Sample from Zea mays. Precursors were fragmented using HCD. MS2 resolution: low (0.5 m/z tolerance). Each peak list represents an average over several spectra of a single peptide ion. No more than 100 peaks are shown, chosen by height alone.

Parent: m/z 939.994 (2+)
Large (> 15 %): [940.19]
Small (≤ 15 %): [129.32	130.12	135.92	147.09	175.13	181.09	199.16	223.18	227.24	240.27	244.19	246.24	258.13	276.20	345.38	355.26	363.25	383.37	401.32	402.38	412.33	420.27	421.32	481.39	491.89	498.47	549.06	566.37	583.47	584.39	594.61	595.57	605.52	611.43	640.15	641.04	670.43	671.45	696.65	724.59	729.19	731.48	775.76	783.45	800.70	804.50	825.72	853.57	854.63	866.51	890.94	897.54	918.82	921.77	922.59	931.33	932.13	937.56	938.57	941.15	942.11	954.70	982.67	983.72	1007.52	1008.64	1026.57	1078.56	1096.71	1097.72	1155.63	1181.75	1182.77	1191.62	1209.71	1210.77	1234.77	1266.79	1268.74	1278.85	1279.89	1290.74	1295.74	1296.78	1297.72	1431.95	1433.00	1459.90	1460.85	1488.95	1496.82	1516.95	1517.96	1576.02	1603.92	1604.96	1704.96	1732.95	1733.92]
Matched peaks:
- 931.33: precursor-H2O++
- 420.27: y(4)
- 583.47: y(5)
- 1096.71: b(9)
- 853.57: b(7)
- 670.43: y(6)
- 1296.78: b(11)
- 129.32: y(1)-H2O
- 982.67: b(8)
- 1209.71: b(10)
- 1459.90: b(12)
- 147.09: y(1)
- 498.47: b(4)
- 724.59: b(6)
- 1278.85: b(11)-H2O
- 1155.63: y(10)
- 897.54: y(8)
- 1268.74: y(11)
- 363.25: y(3)
- 1026.57: y(9)
- 1297.72: b(11) isotope
- 1097.72: b(9) isotope
- 611.43: b(5)
- 276.20: y(2)
- 1516.95: b(13)
- 549.06: b(9)++
- 1732.95: b(15)
- 1704.96: a(15)
- 983.72: b(8) isotope
- 421.32: y(4) isotope
- 481.39: b(4)-NH3
- 1517.96: b(13) isotope
- 383.37: b(3)
- 1603.92: b(14)
- 854.63: b(7) isotope
- 783.45: y(7)
- 1460.85: b(12) isotope
- 1210.77: b(10) isotope
- 825.72: a(7)
- 227.24: b(2)
- 671.45: y(6) isotope
- 1733.92: b(15) isotope
- 696.65: a(6)
- 584.39: y(5) isotope
- 491.89: b(8)++
- 1496.82: y(13)
- 566.37: y(5)-NH3
- 1604.96: b(14) isotope
- 954.70: a(8)
- 1488.95: a(13)
- 345.38: y(3)-H2O
Call: LLRDIIEENLSYGSEK
ID confidence: 99%
Mods: none; Chemical formula: C82H135N21O29; Theoretical neutral mass: 1877.9735 Da; Matched intensity: 47%; Order taken from the database: none